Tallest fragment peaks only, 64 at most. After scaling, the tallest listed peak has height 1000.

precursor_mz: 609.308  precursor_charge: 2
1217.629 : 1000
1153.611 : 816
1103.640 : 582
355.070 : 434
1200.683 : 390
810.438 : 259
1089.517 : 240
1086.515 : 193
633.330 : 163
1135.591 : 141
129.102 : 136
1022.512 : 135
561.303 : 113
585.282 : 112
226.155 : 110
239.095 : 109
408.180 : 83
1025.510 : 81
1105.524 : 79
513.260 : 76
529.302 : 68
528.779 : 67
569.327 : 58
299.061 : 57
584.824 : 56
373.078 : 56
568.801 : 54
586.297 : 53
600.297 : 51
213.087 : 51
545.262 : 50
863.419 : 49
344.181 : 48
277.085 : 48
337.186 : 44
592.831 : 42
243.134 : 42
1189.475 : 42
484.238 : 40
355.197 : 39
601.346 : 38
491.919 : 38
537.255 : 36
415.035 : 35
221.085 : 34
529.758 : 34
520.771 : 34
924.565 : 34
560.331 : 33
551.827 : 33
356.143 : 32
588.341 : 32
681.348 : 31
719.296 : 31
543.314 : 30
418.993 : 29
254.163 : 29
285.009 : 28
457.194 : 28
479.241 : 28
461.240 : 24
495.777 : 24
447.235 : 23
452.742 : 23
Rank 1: KPEETPKM[+15.9949]EL [99%]
Modified residues: oxidation on M8
Chemical formula: C52H88N12O19S
Theoretical neutral mass: 1216.6009 Da
Share of listed intensity explained: 28%
Bonds covered: 8 of 9
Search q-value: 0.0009
Organism: Homo sapiens
Neutral mass: 1216.601 Da
Order not shown by the fragments: P6-K7
Labelled peaks: {"b(2)": 226.155, "y(2)-H2O": 243.134, "b(3)-H2O": 337.186, "y(3)-CH4SO": 344.181, "b(3)": 355.197, "internal-PEE": 356.143, "y(3)": 408.180, "internal-PEET": 457.194, "b(8)++": 479.241, "b(4)": 484.238, "y(9)-CH4SO++": 513.260, "y(9)++": 545.262, "y(5)-CH4SO": 569.327, "b(5)": 585.282, "p-H2O++": 600.297, "y(5)": 633.330, "b(7)": 810.438, "y(7)": 863.419, "b(9)-CH4SO": 1022.512, "y(9)-CH4SO": 1025.510, "b(9)": 1086.515, "y(9)": 1089.517}

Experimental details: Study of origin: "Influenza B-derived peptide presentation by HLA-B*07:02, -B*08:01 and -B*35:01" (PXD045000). Source organism: Homo sapiens. Conditions of this sample: strain: C1R.B*07:02; material: B-lymphoblastoid cells; genotype: transfected with HLA-B*07:02; treatment: uninfected; extract: HLA class I peptides immunopurified with W6/32 antibody; fraction: pool 4. No protease step here; the peptides were measured undigested. Spectra from Q Exactive.